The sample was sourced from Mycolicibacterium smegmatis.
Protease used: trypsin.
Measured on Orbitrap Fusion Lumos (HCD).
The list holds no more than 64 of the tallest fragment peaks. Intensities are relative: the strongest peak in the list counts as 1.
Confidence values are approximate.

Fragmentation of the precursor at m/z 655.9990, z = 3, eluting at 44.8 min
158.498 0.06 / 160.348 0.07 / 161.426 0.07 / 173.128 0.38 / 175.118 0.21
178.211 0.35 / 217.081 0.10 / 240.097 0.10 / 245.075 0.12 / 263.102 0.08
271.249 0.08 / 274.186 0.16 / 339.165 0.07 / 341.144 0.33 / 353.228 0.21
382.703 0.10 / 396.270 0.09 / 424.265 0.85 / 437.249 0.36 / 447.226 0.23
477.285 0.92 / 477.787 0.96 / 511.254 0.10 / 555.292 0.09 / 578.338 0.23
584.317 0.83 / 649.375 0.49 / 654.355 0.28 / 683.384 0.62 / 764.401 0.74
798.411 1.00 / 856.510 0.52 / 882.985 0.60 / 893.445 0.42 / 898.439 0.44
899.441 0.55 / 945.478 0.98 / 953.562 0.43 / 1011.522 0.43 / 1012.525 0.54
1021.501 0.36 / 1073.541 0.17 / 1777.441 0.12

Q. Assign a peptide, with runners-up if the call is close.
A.
- RPVAPGADEQFDVFYVR | very high, 99%

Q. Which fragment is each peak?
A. 175.12 y(1) | 217.08 int(DE-CO) | 245.08 int(DE) | 263.10 int(FD) | 274.19 y(2) | 341.14 int(PGAD) | 353.23 b(3) | 382.70 b(8) 2+ | 396.27 a(4) | 424.27 b(4) | 437.25 y(3) | 447.23 b(9) 2+ | 511.25 b(10) 2+ | 578.34 b(6) | 584.32 y(4) | 649.38 b(7) | 683.38 y(5) | 764.40 b(8) | 798.41 y(6) | 893.45 b(9) | 945.48 y(7) | 1021.50 b(10) | 1073.54 y(8)
Probable second peptide in the scan: SLPREWELPPIEELKK/3 at m/z 655.37, with 856.51 y(7) | 898.44 b(7) | 953.56 y(8) | 1011.52 b(8)